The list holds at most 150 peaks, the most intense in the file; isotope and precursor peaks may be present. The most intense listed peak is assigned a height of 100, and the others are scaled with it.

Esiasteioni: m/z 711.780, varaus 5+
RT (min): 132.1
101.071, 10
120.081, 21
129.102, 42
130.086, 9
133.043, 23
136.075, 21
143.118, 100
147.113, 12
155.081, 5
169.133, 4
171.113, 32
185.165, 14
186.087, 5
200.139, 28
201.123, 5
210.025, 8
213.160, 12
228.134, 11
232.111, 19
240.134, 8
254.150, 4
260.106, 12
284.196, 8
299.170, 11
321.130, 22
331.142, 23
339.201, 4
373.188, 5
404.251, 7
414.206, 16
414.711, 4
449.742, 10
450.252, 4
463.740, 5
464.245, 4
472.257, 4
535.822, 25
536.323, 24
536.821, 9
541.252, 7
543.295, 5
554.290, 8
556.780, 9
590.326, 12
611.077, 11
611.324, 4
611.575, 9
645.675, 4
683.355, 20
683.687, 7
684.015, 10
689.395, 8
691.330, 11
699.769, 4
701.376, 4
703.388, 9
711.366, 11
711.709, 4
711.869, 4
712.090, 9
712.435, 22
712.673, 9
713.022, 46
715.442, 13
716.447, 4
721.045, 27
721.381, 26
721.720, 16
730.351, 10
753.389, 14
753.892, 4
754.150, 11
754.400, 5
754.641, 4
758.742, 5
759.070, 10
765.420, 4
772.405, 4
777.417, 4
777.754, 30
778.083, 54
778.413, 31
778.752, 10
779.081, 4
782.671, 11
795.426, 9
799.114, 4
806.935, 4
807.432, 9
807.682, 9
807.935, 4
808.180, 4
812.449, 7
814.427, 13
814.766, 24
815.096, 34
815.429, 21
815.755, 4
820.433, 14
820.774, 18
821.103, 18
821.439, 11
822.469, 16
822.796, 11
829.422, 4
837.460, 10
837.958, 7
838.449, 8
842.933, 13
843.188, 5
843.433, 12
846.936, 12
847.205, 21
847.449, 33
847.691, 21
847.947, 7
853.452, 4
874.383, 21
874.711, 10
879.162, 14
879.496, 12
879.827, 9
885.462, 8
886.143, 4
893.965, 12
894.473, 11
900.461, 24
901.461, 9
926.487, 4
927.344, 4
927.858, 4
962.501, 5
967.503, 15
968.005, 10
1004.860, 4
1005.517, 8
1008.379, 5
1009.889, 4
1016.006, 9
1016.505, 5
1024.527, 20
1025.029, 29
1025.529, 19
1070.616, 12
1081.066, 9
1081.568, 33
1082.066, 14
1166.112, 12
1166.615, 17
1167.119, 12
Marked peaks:
  147.113 y1 +K
  404.251 y4 +GSI
  590.326 y5 +W
  689.395 y6 +V
  1070.616 y10
  535.822 y10^2
  701.376 y13^2 +ESN(+0.98)
  765.420 y14^2 +K
  893.965 y16^2 +EQ
  967.503 y17^2 +F
  1024.527 y18^2 +N
  683.355 y18^3
  1081.066 y19^2 +I
  721.045 y19^3
  758.742 y20^3 +I
  1166.112 y21^2 +G
  777.754 y21^3
  820.433 y22^3 +Q
  853.452 y23^3 +V
  1004.860 y28^3
  171.113 b2 +AV
  331.142 b3 +C(+57.02)
  543.295 b5 +VL
  900.461 b9
  129.102 y1-H2O
  130.086 y1-NH3
  885.462 y16-NH3^2
  1016.006 y18-NH3^2
  143.118 a2
  254.150 int. GPV
  284.196 int. GII
  299.170 int. QGI
  373.188 int. C(+57.02)VL
  472.257 int. VC(+57.02)VL
  101.071 Imm-Q
  120.081 Imm-F
  133.043 Imm-C(cam)
  536.323 y10^2 M+1
  536.821 y10^2 M+2
  683.687 y18^3 M+1
  721.381 y19^3 M+1
  721.720 y19^3 M+2
  759.070 y20^3 M+1
  778.083 y21^3 M+1
  778.413 y21^3 M+2
  778.752 y21^3 M+3
  820.774 y22^3 M+1
  821.103 y22^3 M+2
  821.439 y22^3 M+3
  894.473 y16^2 M+1
  901.461 b9 M+1
  968.005 y17^2 M+1
  1016.505 y18-NH3^2 M+1
  1025.029 y18^2 M+1
  1025.529 y18^2 M+2
  1166.615 y21^2 M+1
  1167.119 y21^2 M+2
Possible peptides:
#1 AVC(+57.02)VLKGDGPVQGIINFEQKESN(+0.98)GPVKVWGSIK - almost certain, 99%
Monoisotopic mass: 3553.8603 Da
Intensity explained: 49%
From protein: Superoxide dismutase [Cu-Zn] (SOD1, P00441)
Organism: Homo sapiens
Neutral mass: 3553.864 Da
Residues the ladder does not order: A1-V2, V4-L5, K6-G9, E18-Q19, E21-N23, G24-K27, G30-I32

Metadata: Sample: Homo sapiens. Recorded for this sample: material: UPS1 protein standard spike-in; dose: 300 fmol UPS1; method: Q Exactive shotgun LC-MS/MS. The protease used was trypsin. Fragmentation method: HCD.